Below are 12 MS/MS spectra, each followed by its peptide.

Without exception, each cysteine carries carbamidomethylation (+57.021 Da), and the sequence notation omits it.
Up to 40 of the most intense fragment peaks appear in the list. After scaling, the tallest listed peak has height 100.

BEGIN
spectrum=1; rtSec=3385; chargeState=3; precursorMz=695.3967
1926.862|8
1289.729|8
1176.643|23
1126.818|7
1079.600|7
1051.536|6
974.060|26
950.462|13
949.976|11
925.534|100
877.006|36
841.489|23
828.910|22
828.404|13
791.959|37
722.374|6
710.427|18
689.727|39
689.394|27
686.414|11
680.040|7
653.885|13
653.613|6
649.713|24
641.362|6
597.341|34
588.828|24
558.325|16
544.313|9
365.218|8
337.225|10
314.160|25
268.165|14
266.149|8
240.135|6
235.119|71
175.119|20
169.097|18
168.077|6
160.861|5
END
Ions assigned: 175.12 is y1 +R, 597.34 is y10^2+, 653.89 is y11^2+ +L, 710.43 is y12^2+ +L, 791.96 is y13^2+ +Y, 841.49 is y14^2+ +V, 877.01 is y15^2+ +A, 925.53 is y16^2+ +P, 974.06 is y17^2+ +P, 649.71 is y17^3+, 235.12 is b2 +HP, 1079.60 is y9-NH3, 1176.64 is y10-NH3, 588.83 is y10-NH3^2+, 1289.73 is y11-NH3, 314.16 is b3-H2O, 689.39 is prec-H2O^3+, 689.73 is prec-NH3^3+, 169.10 is int. PA, 266.15 is int. PPA, 268.17 is int. PAV, 365.22 is int. PPAV, 544.31 is int. PAVYL, 641.36 is int. PPAVYL
Match: HPPAVYLLPPAREQLNLR
Confidence: 99%
Elemental formula: C96H154N28O24
Calculated mass: 2083.1691 Da

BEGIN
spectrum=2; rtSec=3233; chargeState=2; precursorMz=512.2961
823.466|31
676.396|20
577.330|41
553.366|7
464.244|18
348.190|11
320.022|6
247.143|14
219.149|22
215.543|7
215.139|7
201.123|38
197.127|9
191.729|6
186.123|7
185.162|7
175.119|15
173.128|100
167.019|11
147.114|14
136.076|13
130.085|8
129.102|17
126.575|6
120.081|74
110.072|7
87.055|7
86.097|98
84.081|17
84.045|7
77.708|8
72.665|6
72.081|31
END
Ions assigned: 175.12 is y1 +R, 464.24 is y4 +STT, 577.33 is y5 +L, 676.40 is y6 +V, 823.47 is y7 +F, 201.12 is b2 +SI, 348.19 is b3 +F, 173.13 is a2, 219.15 is int. FV-CO, 247.14 is int. FV, 72.08 is Imm-V, 86.10 is Imm-L/I, 120.08 is Imm-F
Match: SIFVLSTTR
Confidence: 99%
Elemental formula: C46H78N12O14
Calculated mass: 1022.5760 Da

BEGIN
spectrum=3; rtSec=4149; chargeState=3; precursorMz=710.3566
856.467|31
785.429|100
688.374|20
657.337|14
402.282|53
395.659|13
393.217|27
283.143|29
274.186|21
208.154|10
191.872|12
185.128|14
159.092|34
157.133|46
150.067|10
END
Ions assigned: 402.28 is y3 +VRK, 688.37 is y7, 785.43 is y8 +P, 393.22 is y8^2+, 856.47 is y9 +A, 185.13 is b2 +AL, 157.13 is a2, 283.14 is int. APGG, 159.09 is Imm-W
Match: ALYFGGVYDTWAPGGGDVRK
Confidence: 90%
Elemental formula: C99H141N25O28
Calculated mass: 2128.0378 Da

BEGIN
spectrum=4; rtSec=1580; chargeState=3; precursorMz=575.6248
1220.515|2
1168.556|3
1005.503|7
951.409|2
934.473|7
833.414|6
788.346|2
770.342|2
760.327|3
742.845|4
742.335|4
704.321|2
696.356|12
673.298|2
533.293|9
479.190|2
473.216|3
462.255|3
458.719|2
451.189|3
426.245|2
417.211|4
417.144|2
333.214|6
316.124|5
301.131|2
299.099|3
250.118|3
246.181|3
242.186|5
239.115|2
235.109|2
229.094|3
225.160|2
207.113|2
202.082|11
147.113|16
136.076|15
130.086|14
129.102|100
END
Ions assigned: 147.11 is y1 +K, 246.18 is y2 +V, 333.21 is y3 +S, 462.26 is y4 +E, 533.29 is y5 +A, 696.36 is y6 +Y, 833.41 is y7 +H, 417.21 is y7^2+, 1005.50 is y9 +AT, 1168.56 is y10 +Y, 242.19 is b2 +LK, 129.10 is y1-H2O, 130.09 is y1-NH3, 225.16 is b2-NH3, 202.08 is int. SN, 207.11 is int. YA-CO, 229.09 is int. NN, 235.11 is int. YA, 239.12 is int. TH, 301.13 is int. HY, 316.12 is int. SNN, 473.22 is int. YATH, 479.19 is int. SNNY, 136.08 is Imm-Y
Match: LKSNNYATHYAESVK
Confidence: 99%
Elemental formula: C76H117N21O25
Calculated mass: 1723.8529 Da

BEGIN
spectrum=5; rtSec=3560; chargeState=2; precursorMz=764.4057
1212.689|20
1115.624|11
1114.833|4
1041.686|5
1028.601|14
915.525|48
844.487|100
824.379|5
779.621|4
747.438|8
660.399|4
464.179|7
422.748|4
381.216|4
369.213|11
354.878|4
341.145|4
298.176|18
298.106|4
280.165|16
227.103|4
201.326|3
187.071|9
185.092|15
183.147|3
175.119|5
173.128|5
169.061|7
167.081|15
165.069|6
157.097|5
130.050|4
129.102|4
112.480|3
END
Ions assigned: 175.12 is y1 +R, 660.40 is y6, 747.44 is y7 +S, 844.49 is y8 +P, 422.75 is y8^2+, 915.53 is y9 +A, 1028.60 is y10 +I, 1115.62 is y11 +S, 1212.69 is y12 +P, 187.07 is b2 +EG, 169.06 is b2-H2O, 298.11 is b3-H2O, 157.10 is int. PS-CO, 167.08 is int. PS-H2O, 185.09 is int. PS, 227.10 is int. EP, 280.17 is int. PSI-H2O, 298.18 is int. PSI, 369.21 is int. PSIA
Match: EGEPSIAPSLTLTGR
Confidence: 99%
Elemental formula: C65H110N18O24
Calculated mass: 1526.7940 Da

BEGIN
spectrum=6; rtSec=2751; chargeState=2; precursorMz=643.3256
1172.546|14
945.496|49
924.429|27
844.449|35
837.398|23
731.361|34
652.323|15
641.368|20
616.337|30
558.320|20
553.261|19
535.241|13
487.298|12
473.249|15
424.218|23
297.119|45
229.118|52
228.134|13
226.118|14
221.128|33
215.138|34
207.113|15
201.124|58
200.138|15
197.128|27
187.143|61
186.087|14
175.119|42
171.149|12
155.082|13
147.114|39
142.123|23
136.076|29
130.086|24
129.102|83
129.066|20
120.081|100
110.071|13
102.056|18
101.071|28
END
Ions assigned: 147.11 is y1 +K, 424.22 is y3 +NY, 553.26 is y4 +E, 652.32 is y5 +V, 837.40 is y7 +GQ, 924.43 is y8 +S, 1172.55 is y10 +TF, 215.14 is b2 +IT, 129.10 is y1-H2O, 130.09 is y1-NH3, 535.24 is y4-H2O, 197.13 is b2-H2O, 187.14 is a2, 101.07 is Imm-Q, 102.06 is Imm-E, 120.08 is Imm-F, 136.08 is Imm-Y
Match: ITFSGQVENYK
Confidence: 99%
Elemental formula: C58H88N14O19
Calculated mass: 1284.6350 Da

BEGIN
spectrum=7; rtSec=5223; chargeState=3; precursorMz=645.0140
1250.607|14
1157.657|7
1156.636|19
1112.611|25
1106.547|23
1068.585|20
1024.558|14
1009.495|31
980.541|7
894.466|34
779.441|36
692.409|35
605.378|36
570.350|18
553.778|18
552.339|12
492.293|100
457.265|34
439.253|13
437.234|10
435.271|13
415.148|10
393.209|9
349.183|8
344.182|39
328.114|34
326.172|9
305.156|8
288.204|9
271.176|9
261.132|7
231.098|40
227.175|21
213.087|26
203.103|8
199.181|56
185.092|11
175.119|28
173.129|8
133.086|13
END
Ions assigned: 175.12 is y1 +R, 288.20 is y2 +L, 435.27 is y3 +F, 492.29 is y4 +G, 605.38 is y5 +L, 692.41 is y6 +S, 779.44 is y7 +S, 894.47 is y8 +D, 1009.50 is y9 +D, 1106.55 is y10 +P, 553.78 is y10^2+, 1250.61 is y12 +GS, 227.18 is b2 +LI, 457.27 is b4 +TE, 570.35 is b5 +L, 271.18 is y2-NH3, 439.25 is b4-H2O, 552.34 is b5-H2O, 199.18 is a2, 185.09 is int. SP, 203.10 is int. TE-CO, 213.09 is int. PD, 231.10 is int. TE, 326.17 is int. ITE-H2O, 328.11 is int. PDD, 344.18 is int. ITE, 415.15 is int. SPDD
Match: LITELIGSPDDSSLGFLR
Confidence: 99%
Elemental formula: C86H141N21O29
Calculated mass: 1932.0204 Da

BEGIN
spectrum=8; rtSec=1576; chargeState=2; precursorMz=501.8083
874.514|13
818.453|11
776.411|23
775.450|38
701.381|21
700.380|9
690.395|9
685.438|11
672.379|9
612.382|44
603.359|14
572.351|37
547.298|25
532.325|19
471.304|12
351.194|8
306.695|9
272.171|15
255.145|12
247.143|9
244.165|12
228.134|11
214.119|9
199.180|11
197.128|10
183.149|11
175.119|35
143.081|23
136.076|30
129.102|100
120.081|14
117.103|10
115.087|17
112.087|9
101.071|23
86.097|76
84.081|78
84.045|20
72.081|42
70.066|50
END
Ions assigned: 175.12 is y1 +R, 612.38 is y5, 306.70 is y5^2+, 775.45 is y6 +Y, 874.51 is y7 +V, 70.07 is Imm-P, 72.08 is Imm-V, 84.05 is Imm-Q-NH3, 84.08 is Imm-K-NH3, 86.10 is Imm-L/I, 101.07 is Imm-Q, 112.09 is Imm-R-NH3, 136.08 is Imm-Y
Match: KVYPVLQR
Confidence: 98%
Elemental formula: C47H79N13O11
Calculated mass: 1001.6022 Da

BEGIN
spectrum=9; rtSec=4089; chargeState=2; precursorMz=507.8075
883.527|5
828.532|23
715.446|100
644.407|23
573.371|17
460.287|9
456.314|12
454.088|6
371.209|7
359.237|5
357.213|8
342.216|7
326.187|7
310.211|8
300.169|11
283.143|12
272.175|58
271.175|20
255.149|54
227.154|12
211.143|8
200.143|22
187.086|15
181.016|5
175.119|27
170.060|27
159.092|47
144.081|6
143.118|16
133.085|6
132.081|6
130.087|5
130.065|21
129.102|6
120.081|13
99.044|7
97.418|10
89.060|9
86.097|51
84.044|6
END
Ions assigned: 175.12 is y1 +R, 644.41 is y5, 715.45 is y6 +A, 828.53 is y7 +L, 300.17 is b2 +WL, 371.21 is b3 +A, 271.18 is y2-NH3, 272.18 is a2, 357.21 is int. DLK, 86.10 is Imm-L/I, 159.09 is Imm-W
Match: WLADLKIR
Confidence: 95%
Elemental formula: C48H79N13O11
Calculated mass: 1013.6022 Da

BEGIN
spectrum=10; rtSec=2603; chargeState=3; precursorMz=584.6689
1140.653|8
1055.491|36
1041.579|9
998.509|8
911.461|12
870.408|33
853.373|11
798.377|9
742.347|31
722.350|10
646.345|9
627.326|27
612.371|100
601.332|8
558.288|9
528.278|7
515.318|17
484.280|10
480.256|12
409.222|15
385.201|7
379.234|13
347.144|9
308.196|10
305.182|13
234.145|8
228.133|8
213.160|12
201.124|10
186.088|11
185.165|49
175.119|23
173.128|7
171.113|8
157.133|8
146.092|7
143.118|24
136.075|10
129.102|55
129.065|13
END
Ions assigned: 234.15 is y2 +SK, 305.18 is y3 +A, 515.32 is y5 +PI, 213.16 is b2 +VL, 484.28 is b5 +GDV, 612.37 is b6 +K, 129.10 is y1-H2O, 201.12 is y4-NH3^2+, 185.17 is a2, 308.20 is int. PPI, 379.23 is int. PPIA
Match: VLGDVKQTEAVPPIASK
Confidence: 90%
Elemental formula: C78H134N20O25
Calculated mass: 1750.9829 Da

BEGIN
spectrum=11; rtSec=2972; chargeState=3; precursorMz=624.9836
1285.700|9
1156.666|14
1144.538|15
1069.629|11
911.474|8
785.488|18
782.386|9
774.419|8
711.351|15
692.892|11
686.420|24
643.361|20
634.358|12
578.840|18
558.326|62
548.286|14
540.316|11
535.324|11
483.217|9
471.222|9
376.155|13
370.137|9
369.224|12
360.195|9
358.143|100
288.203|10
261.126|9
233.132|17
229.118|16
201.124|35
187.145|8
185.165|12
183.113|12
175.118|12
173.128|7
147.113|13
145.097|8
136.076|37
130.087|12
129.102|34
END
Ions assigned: 175.12 is y1 +R, 288.20 is y2 +L, 548.29 is y4 +ME, 711.35 is y5 +Y, 1144.54 is y10, 145.10 is a2, 136.08 is Imm-Y
Match: ATLTVDKSSSATYMELR
Confidence: 90%
Elemental formula: C79H133N21O29S
Calculated mass: 1871.9299 Da

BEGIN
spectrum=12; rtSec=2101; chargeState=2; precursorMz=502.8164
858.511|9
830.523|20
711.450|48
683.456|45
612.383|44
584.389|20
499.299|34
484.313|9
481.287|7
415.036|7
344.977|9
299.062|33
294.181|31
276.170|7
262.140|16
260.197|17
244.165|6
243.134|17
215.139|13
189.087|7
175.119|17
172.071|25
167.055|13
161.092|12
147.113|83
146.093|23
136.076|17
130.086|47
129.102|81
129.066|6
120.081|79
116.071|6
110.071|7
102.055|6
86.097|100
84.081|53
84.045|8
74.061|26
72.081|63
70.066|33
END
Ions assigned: 147.11 is y1 +K, 294.18 is y2 +F, 499.30 is b4, 612.38 is b5 +I, 711.45 is b6 +V, 858.51 is b7 +F, 129.10 is y1-H2O, 130.09 is y1-NH3, 276.17 is y2-H2O, 481.29 is b4-H2O, 584.39 is a5, 683.46 is a6, 830.52 is a7, 215.14 is int. TI, 72.08 is Imm-V, 74.06 is Imm-T, 84.05 is Imm-Q-NH3, 84.08 is Imm-K-NH3, 86.10 is Imm-L/I, 120.08 is Imm-F
Match: RLQTIVFK
Confidence: 98%
Elemental formula: C47H81N13O11
Calculated mass: 1003.6179 Da

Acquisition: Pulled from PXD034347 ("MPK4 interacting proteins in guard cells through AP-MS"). Material from Arabidopsis thaliana was analysed. The study identifies proteins that associate with MPK4 in Arabidopsis guard cells by anti-FLAG affinity purification followed by mass spectrometry. A bait-line immunoprecipitate is compared with a wild-type control immunoprecipitate from guard-cell-enriched epidermal peels. Candidate interactors were then tested by yeast two-hybrid. The sample: treatment: bait: anti-FLAG immunoprecipitation; extract: anti-FLAG immunoprecipitate. The proteins were cleaved with trypsin. Data were collected with HCD fragmentation on Q Exactive.